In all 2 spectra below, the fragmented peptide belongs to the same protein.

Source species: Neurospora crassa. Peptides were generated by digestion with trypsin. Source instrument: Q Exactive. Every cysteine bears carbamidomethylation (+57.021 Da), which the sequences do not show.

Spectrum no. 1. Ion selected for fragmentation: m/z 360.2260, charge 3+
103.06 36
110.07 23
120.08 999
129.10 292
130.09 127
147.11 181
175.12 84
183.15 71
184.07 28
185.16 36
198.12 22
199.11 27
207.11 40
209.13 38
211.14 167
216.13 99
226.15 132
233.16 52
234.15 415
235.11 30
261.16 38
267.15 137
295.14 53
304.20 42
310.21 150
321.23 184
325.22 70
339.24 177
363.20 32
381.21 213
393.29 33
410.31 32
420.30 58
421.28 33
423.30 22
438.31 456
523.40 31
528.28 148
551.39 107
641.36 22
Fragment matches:
- y1 +K, 147.11
- y2 +S, 234.15
- y3 +F, 381.21
- y4 +F, 528.28
- y5 +I, 641.36
- b2 +KP, 226.15
- b3 +L, 339.24
- b4 +V, 438.31
- b5 +I, 551.39
- y1-H2O, 129.10
- y1-NH3, 130.09
- y2-H2O, 216.13
- y3-H2O, 363.20
- b2-NH3, 209.13
- b3-H2O, 321.23
- b4-H2O, 420.30
- b4-NH3, 421.28
- b4-NH3++, 211.14
- a4, 410.31
- a5, 523.40
- int FS-CO, 207.11
- int IF-CO, 233.16
- int FS, 235.11
- int IF, 261.16
- int FF-CO, 267.15
- int FF, 295.14
- int PLV, 310.21
- int PLVI, 423.30
- imm F, 120.08
Suggested sequence: KPLVIFFSK - 0.99

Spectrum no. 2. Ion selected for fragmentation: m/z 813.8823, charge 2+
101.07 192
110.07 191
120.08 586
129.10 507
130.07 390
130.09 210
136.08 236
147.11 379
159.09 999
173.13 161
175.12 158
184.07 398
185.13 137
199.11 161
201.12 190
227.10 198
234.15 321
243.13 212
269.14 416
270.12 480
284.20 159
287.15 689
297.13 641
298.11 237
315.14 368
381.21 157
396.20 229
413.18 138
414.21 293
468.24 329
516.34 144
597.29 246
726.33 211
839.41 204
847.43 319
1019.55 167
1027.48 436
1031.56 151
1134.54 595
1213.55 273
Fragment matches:
- y1 +K, 147.11
- y2 +S, 234.15
- y3 +F, 381.21
- y4 +S, 468.24
- y5 +E, 597.29
- y6 +E, 726.33
- y7 +L, 839.41
- y9 +GM, 1027.48
- y10 +W, 1213.55
- b2 +QW, 315.14
- b3 +V, 414.21
- y1-H2O, 129.10
- y1-NH3, 130.09
- b2-H2O, 297.13
- b2-NH3, 298.11
- b3-H2O, 396.20
- a1, 101.07
- a2, 287.15
- int LE, 243.13
- imm F, 120.08
- imm W, 159.09
Suggested sequence: QWVWGMLEESFSK - 0.99

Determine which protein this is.
2-oxoglutarate dehydrogenase, mitochondrial (tca-7, Q7SC30).

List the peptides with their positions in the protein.
QWVWGMLEESFSK (726-738), KPLVIFFSK (1014-1022).

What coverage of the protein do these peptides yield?
They cover 2% of the protein, 22 of its 1194 residues.